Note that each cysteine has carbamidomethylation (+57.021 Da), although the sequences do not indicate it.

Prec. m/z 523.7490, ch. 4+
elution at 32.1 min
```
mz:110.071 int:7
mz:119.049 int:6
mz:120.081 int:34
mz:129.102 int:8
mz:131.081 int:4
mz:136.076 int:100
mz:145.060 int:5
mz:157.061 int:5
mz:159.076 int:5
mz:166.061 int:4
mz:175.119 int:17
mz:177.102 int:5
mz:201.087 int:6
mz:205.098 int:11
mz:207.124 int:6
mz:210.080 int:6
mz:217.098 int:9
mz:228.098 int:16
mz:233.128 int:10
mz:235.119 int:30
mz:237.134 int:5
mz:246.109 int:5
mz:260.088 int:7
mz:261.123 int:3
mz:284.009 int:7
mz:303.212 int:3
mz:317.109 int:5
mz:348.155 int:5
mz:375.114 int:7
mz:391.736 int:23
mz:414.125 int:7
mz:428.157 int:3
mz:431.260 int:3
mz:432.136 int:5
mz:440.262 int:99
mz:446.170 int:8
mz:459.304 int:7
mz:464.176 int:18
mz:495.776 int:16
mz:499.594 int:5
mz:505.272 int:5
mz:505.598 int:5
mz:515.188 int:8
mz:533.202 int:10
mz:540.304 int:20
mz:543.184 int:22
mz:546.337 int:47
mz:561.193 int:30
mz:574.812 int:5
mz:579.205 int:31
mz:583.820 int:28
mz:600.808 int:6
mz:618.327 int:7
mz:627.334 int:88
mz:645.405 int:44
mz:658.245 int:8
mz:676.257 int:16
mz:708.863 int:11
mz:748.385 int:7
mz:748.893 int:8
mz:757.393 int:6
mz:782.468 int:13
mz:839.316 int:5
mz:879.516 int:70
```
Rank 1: FGSGDDPYSSAEPHVSGVKR
Reliability: 99%
Modifications: none
Theoretical neutral mass: 2090.9657 Da
Mass error: +0.5 ppm
Explained intensity: 88%
Cleavages seen: 14 of 19
Protein: Transcription intermediary factor 1-beta (TRIM28, Q13263)
Protein positions: 451-470
Species: Homo sapiens
Residues the ladder does not order: F1-G2, S3-D5, A11-E12, G17-V18
Fragment matches:
imm. H: 110.071
imm. F: 120.081
internal SA-CO: 131.081
imm. Y: 136.076
internal GS: 145.060
internal SA: 159.076
y1: 175.119
a2: 177.102
internal AE: 201.087
b2: 205.098
internal PH-CO: 207.124
internal SSA-H2O: 228.098
internal PY-CO: 233.128
internal PH: 235.119
internal HV: 237.134
internal SSA: 246.109
internal SGD: 260.088
internal PY: 261.123
y2: 303.212
internal GSGD: 317.109
internal PYS: 348.155
internal SGDD: 375.114
y7++: 391.736
y8-H2O++: 431.260
y8++: 440.262
b5-H2O: 446.170
y4: 459.304
b5: 464.176
y9-H2O++: 495.776
y10++: 540.304
y5: 546.337
b6-H2O: 561.193
y11-H2O++: 574.812
b6: 579.205
y11++: 583.820
y12-H2O++: 618.327
y12++: 627.334
y6: 645.405
b7-H2O: 658.245
b7: 676.257
y13++: 708.863
y14-H2O++: 748.385
y14-H2O++ iso1: 748.893
y14++: 757.393
y7: 782.468
b8: 839.316
y8: 879.516

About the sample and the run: Taxonomy: Homo sapiens. The fragments were produced by HCD.